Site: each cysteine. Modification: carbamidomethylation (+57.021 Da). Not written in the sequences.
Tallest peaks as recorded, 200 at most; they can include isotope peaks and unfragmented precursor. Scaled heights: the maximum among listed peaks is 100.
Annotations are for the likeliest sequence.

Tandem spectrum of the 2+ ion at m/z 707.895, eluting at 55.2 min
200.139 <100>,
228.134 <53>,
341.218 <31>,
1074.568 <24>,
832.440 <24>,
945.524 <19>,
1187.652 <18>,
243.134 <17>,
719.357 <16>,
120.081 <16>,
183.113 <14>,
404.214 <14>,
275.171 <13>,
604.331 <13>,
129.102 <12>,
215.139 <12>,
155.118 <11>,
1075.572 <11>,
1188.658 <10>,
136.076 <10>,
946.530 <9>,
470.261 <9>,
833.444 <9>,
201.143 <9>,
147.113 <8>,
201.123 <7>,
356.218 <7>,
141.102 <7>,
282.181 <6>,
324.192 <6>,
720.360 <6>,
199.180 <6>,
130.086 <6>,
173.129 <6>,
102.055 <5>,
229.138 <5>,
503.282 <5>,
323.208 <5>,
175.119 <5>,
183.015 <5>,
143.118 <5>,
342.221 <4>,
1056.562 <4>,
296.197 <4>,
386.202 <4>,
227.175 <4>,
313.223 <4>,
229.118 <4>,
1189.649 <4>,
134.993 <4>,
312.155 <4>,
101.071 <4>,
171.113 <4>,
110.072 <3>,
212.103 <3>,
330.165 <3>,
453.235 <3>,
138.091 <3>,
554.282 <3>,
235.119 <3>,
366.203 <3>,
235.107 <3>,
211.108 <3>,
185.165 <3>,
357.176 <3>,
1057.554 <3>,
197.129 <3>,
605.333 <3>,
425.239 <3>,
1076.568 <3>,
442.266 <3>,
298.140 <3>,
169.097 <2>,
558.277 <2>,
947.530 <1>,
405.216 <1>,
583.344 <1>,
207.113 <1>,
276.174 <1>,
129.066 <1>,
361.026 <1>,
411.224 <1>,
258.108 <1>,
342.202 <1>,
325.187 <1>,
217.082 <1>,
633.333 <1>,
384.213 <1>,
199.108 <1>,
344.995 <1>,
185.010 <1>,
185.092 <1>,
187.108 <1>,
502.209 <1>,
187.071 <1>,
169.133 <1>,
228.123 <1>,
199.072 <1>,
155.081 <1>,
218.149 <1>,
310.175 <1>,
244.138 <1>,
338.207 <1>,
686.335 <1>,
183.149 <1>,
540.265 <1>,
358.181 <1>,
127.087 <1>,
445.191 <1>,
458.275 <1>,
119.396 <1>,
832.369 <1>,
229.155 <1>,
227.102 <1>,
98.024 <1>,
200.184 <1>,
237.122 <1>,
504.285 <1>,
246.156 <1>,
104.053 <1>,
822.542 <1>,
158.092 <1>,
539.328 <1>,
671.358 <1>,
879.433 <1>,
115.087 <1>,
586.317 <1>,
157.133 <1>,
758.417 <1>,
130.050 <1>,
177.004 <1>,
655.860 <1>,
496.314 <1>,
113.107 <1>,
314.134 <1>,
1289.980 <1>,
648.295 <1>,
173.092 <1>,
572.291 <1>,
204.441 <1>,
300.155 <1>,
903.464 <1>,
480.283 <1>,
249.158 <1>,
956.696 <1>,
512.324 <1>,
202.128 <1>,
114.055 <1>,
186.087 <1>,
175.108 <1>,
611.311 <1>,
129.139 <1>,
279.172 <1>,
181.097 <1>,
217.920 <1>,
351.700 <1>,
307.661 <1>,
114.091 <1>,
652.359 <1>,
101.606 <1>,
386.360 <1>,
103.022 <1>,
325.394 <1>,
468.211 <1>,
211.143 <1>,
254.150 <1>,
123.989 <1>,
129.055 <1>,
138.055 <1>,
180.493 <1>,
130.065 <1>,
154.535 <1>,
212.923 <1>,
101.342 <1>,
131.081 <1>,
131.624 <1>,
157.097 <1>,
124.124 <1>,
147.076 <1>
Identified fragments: 200.139 a2, 228.134 b2, 341.218 b3, 1074.568 y10, 832.440 y8, 945.524 y9, 1187.652 y11, 243.134 int LE, 719.357 y7, 404.214 y4, 275.171 y3, 604.331 y6, 129.102 y1-H2O, 215.139 int LE-CO, 1075.572 y10 isotope, 1188.658 y11 isotope, 946.530 y9 isotope, 470.261 b4, 833.444 y8 isotope, 201.143 a2 isotope, 147.113 y1, 201.123 y2-NH3, 356.218 int LLE, 324.192 b3-NH3, 720.360 y7 isotope, 199.180 int LL-CO, 130.086 y1-NH3, 102.055 E immonium, 229.138 b2 isotope, 503.282 y5, 323.208 b3-H2O, 342.221 b3 isotope, 1056.562 y10-H2O, 386.202 y4-H2O, 227.175 int LL, 313.223 a3, 229.118 int ID, 312.155 int IDT-H2O, 101.071 int GA-CO, 330.165 int IDT, 453.235 b4-NH3, 211.108 b2-NH3, 357.176 int VEGA, 605.333 y6 isotope, 1076.568 y10 2nd isotope, 442.266 a4, 947.530 y9 2nd isotope, 405.216 y4 isotope, 583.344 b5, 276.174 y3 isotope, 129.066 int GA, 258.108 int EGA, 342.202 int IID, 217.082 int DT, 187.071 int EG, 199.072 int DT-H2O, 218.149 y2, 244.138 int LE isotope, 338.207 int LLE-H2O, 358.181 int VEGA isotope, 445.191 int DTVE, 200.184 int LL-CO isotope, 504.285 y5 isotope, 586.317 y6-H2O, 202.128 y2-NH3 isotope
Best hit: NLLEIIDTVEGAK
Estimated confidence: confident, 99%
Modified residues: none | Chemical formula: C62H107N15O22 | Matched intensity: 73% | Cleavages seen: 11 of 12 | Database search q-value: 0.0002 | Source protein: Histidine--tRNA ligase (hisS, C7G6Y8) | Residues the ladder does not order: N1-L2

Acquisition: The sample under study is from Roseburia intestinalis L1-82. The sample: strain: L1-82; genome: PRJNA30005; medium: YCFA with 0.5% acetylated galactoglucomannan; time: mid-exponential phase. Digested with trypsin. Run on Q Exactive, fragmented with HCD.